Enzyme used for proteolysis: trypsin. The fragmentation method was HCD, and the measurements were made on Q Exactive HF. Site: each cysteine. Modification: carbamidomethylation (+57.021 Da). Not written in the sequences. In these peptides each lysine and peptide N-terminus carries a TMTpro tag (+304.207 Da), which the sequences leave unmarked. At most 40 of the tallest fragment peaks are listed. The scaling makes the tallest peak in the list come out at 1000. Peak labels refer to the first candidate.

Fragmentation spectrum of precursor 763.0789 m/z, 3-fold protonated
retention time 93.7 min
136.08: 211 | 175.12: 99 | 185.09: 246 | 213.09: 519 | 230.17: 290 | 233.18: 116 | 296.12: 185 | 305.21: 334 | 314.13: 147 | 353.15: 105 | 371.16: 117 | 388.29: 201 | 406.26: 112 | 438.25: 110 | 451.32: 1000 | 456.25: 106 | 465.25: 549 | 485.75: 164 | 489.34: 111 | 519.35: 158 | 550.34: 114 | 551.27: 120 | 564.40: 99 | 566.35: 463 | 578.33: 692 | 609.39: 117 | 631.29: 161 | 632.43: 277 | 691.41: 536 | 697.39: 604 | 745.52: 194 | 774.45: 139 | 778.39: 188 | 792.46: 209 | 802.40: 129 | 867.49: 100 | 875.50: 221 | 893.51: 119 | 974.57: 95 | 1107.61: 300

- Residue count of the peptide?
  Peptide length = 15 residues.

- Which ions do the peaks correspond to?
  451.32 = y(1)+; 566.35 = y(2)+; 697.39 = y(3)+; 867.49 = y(5)+; 465.25 = b(1)+; 578.33 = b(2)+; 691.41 = b(3)+; 792.46 = b(4)+; 893.51 = b(5)+; 1107.61 = b(7)+; 774.45 = b(4)-H2O+; 875.50 = b(5)-H2O+; 974.57 = b(6)-H2O+; 550.34 = a(2)+; 185.09 = DP-CO internal; 213.09 = DP internal; 296.12 = PDT-H2O internal; 314.13 = PDT internal; 371.16 = PDTG internal; 305.21 = cleaved tag

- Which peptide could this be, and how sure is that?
  CLLTTVDPDTGIMDK
Confidence: 99%

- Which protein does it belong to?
  RCG20363, isoform CRA_a (Mtarc1, A6JGP5), residues 276 to 290; it is shared, with other genes numbering 1.